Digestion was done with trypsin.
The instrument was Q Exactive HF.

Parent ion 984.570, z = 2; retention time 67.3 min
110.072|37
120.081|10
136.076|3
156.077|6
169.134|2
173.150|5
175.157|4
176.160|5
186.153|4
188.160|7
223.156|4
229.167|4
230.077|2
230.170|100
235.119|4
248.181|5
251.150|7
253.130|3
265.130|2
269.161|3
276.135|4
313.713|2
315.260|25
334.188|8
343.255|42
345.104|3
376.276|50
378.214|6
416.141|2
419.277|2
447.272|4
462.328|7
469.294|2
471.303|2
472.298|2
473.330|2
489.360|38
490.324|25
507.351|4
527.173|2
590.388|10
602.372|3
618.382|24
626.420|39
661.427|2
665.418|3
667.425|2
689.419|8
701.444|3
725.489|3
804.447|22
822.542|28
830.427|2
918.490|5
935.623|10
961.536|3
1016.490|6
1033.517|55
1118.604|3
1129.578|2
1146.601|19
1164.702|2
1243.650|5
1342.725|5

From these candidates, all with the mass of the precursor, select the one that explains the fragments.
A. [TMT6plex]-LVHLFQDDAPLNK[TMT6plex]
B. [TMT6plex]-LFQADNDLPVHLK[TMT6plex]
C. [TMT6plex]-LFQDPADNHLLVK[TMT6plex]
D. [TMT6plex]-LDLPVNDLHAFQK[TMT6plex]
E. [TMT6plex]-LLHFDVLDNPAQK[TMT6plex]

Answer: B

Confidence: secure, 99%
Matched peaks:
  376.276 y_1
  489.360 y_2
  626.420 y_3
  725.489 y_4
  822.542 y_5
  935.623 y_6
  1164.702 y_8
  343.255 b_1
  490.324 b_2
  618.382 b_3
  689.419 b_4
  804.447 b_5
  918.490 b_6
  1033.517 b_7
  1146.601 b_8
  1243.650 b_9
  1342.725 b_10
  1016.490 b_7-NH3
  1129.578 b_8-NH3
  315.260 a_1
  462.328 a_2
  590.388 a_3
  661.427 a_4
  1118.604 a_8
  223.156 int. HL-CO
  230.077 int. DN
  251.150 int. HL
  276.135 int. FQ
  334.188 int. PVH
  345.104 int. DND
  416.141 int. ADND
  447.272 int. LPVH
  110.072 imm. H
  120.081 imm. F
  230.170 cleaved tag